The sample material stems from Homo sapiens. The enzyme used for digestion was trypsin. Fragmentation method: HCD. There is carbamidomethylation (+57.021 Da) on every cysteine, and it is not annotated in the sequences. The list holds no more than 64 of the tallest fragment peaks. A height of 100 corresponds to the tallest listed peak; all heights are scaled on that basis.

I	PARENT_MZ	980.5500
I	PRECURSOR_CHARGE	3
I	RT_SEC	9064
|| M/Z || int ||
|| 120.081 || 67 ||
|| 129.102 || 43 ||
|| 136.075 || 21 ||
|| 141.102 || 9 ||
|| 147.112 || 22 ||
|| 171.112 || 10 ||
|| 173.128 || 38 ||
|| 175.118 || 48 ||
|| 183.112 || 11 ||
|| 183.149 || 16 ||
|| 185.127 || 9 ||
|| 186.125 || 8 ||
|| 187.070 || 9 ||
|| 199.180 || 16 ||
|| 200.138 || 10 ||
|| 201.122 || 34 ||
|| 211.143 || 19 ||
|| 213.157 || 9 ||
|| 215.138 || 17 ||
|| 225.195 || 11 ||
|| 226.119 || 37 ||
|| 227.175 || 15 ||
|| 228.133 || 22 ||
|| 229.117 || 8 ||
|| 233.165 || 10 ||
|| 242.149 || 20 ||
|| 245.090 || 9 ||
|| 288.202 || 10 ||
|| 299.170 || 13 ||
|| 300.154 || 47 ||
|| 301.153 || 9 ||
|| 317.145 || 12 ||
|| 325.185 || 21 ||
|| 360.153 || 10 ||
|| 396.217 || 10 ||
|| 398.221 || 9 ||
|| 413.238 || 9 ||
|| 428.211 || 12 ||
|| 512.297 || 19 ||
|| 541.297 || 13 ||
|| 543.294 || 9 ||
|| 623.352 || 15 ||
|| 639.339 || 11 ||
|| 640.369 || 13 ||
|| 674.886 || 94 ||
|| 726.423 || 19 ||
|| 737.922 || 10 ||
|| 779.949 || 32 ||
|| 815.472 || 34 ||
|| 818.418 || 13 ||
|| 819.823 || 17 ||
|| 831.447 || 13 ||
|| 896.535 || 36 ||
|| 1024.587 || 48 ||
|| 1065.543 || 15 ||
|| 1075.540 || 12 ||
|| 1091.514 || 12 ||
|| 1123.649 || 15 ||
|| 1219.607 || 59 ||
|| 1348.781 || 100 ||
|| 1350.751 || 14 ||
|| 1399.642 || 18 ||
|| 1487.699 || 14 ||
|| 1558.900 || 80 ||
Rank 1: LGEIQVVDAASLLAPLPQVQAVTISHIR via the M+1 peak (prob. 90%)
Molecular formula: C132H224N36O39; Explained intensity: 67%; Bonds covered: 15 of 27; Protein: Cytosolic endo-beta-N-acetylglucosaminidase (ENGASE, Q8NFI3); Neutral mass: 2938.628 Da (M+1 peak)
Interpreted peaks: 175.118 is y1+, 288.202 is y2+, 512.297 is y4+, 726.423 is y6+, 896.535 is y8+, 1024.587 is y9+, 1123.649 is y10+, 1348.781 is y12+, 674.886 is y12++, 1558.900 is y14+, 779.949 is y14++, 815.472 is y15++, 171.112 is b2+, 300.154 is b3+, 413.238 is b4+, 541.297 is b5+, 640.369 is b6+, 1065.543 is b11-H2O+, 173.128 is internal SL-CO, 183.112 is internal SL-H2O, 183.149 is internal PL-CO, 185.127 is internal LA, 187.070 is internal GE, 199.180 is internal LL-CO, 200.138 is internal QV-CO, 201.122 is internal SL, 211.143 is internal PL, 215.138 is internal TI, 226.119 is internal PQ, 227.175 is internal LL, 228.133 is internal QV, 242.149 is internal IQ, 299.170 is internal VQA, 325.185 is internal PQV, 428.211 is internal GEIQ, 623.352 is internal PQVQAV